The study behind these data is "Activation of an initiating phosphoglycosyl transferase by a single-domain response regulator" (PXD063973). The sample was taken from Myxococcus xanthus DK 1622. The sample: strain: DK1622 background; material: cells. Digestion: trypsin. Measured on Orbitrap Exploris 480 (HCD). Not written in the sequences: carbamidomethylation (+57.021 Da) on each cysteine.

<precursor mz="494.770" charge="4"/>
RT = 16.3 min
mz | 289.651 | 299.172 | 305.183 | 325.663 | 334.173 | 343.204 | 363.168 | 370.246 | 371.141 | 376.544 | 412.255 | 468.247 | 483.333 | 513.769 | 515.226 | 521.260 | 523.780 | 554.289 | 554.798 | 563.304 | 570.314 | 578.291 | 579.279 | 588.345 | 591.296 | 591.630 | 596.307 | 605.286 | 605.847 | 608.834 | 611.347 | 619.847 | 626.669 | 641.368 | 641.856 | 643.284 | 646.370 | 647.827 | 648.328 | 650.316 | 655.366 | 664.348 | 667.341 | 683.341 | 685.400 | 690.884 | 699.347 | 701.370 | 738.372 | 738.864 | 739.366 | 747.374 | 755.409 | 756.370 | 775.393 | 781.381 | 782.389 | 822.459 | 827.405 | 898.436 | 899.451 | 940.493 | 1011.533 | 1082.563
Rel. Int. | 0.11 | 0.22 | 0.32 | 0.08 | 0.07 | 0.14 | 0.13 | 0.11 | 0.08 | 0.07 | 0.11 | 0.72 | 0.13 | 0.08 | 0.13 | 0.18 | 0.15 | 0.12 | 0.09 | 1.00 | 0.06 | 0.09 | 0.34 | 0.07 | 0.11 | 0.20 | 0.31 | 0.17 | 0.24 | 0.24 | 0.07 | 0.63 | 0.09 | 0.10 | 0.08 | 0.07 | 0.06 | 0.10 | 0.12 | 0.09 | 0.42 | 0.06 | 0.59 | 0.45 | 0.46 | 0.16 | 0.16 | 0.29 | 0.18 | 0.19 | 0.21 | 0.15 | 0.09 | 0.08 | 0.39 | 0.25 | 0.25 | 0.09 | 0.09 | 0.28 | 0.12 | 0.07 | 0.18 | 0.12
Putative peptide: VKAAIQAGRDDLAAQYASK (confidence 99%)
Chemical formula: C85H142N26O28 | Calculated mass: 1975.0487 Da | Bond coverage: 10 of 18 | Protein: PspA/IM30 family protein (MXAN_5703, Q1D0I2) | Taxon: Myxococcus xanthus | Measured neutral mass: 1975.051 Da | Order not shown by the fragments: V1-A4, G8-D11, A17-K19
What each peak is:
m/z 563.304: b11(2+)
m/z 468.247: y4
m/z 619.847: b12(2+)
m/z 667.341: y6
m/z 683.341: y13(2+)
m/z 655.366: b13(2+)
m/z 579.279: y5-17
m/z 305.183: y3
m/z 596.307: y5
m/z 739.366: y14-17(2+)+i
m/z 738.864: y14-17(2+)
m/z 738.372: y7
m/z 690.884: b14(2+)
m/z 747.374: y14(2+)
m/z 483.333: b5
m/z 363.168: AQY internal
m/z 648.328: y12(2+)+i
m/z 289.651: y5-18(2+)
m/z 370.246: b4
m/z 647.827: y12(2+)
m/z 578.291: y5-18
m/z 554.798: b11-17(2+)
m/z 650.316: y6-17
m/z 325.663: y6-17(2+)
m/z 334.173: y6(2+)
m/z 646.370: b13-18(2+)